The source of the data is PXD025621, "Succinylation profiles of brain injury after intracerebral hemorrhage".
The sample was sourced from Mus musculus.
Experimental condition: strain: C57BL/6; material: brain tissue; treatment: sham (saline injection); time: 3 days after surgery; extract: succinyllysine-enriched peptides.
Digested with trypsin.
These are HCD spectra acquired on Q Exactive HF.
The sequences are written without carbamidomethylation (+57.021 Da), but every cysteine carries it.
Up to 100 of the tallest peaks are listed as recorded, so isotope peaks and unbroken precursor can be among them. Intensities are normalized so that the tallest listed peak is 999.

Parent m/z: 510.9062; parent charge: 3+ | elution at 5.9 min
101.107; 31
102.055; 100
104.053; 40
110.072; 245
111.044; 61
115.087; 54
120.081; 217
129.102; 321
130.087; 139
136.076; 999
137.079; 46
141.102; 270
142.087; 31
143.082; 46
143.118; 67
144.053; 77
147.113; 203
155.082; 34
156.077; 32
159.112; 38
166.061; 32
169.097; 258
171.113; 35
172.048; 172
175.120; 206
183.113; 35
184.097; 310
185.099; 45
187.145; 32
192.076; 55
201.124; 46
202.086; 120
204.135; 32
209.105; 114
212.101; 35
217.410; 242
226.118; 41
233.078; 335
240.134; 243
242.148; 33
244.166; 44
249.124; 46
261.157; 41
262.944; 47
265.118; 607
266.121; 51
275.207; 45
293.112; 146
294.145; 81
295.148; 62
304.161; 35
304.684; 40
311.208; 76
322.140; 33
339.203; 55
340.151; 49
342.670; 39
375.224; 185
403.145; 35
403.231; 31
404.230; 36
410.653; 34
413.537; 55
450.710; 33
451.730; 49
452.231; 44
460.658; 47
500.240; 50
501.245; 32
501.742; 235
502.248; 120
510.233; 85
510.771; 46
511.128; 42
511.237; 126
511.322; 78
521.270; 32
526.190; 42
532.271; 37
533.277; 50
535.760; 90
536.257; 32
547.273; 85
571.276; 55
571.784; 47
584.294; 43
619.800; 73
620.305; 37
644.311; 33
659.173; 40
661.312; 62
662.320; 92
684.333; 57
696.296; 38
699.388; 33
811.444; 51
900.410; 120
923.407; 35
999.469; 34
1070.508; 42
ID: YEPAAVSEHGDK[Succinyl]K
ID confidence: 0.99
Molecular formula: C66H99N17O25 | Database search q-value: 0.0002 | Protein match: Sodium/potassium-transporting ATPase subunit alpha-1 (Atp1a1, Q8VDN2) | Residues: 10-22 | Protein's organism: Mus musculus
Peak labels: imm(Y) 136.076, a2 265.118, y1-H2O 129.102, imm(H) 110.072, int. PAA 240.134, y1 147.113, y2 375.224, b2 293.112, y1-NH3 130.087, y7 900.410, imm(E) 102.055, y9^2+ 535.760, y4 547.273, y11^2+ 619.800, y5 684.333, y10^2+ 571.276, int. PAAV 339.203, y11^3+ 413.537, a2 M+1 266.121, y8^2+ 500.240, imm(Y) M+1 137.079, y9 1070.508, y5^2+ 342.670, y11^2+ M+1 620.305, y8 999.469, int. AAV 242.148, y7^2+ 450.710, y9^2+ M+1 536.257, imm(K) 101.107